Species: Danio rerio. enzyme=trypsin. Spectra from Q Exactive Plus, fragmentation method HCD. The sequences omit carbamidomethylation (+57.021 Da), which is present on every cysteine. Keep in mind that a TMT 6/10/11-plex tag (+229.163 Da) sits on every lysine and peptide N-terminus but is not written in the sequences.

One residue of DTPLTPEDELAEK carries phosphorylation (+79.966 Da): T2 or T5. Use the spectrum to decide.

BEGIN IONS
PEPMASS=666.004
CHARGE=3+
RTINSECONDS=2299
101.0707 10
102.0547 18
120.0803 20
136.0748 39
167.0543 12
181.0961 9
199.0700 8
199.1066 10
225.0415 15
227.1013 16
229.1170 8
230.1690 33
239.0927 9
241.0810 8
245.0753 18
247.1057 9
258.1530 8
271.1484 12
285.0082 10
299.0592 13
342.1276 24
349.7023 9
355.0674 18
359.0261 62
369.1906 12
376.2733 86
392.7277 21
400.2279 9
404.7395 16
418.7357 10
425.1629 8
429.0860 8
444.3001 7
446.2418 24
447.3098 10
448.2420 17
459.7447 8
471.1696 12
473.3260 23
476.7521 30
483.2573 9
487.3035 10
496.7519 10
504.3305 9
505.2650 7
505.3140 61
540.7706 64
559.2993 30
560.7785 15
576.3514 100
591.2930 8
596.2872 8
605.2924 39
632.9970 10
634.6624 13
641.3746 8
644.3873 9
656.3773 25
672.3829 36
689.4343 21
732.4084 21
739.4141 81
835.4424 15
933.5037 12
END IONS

It is on T5, making the peptide DTPLT[+79.9663]PEDELAEK. b2 at 446.2418 and b4 at 656.3773 can be explained by T5 but not by T2.

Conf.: 99%
Labelled peaks: immonium E = 102.0547, intact tag = 230.1690, internal PED = 342.1276, y1 = 376.2733, b2 = 446.2418, internal PEDE = 471.1696, y2-H2O = 487.3035, y2 = 505.3140, y3 = 576.3514, b4 = 656.3773, y4 = 689.4343, b5-H3PO4 = 739.4141, y6 = 933.5037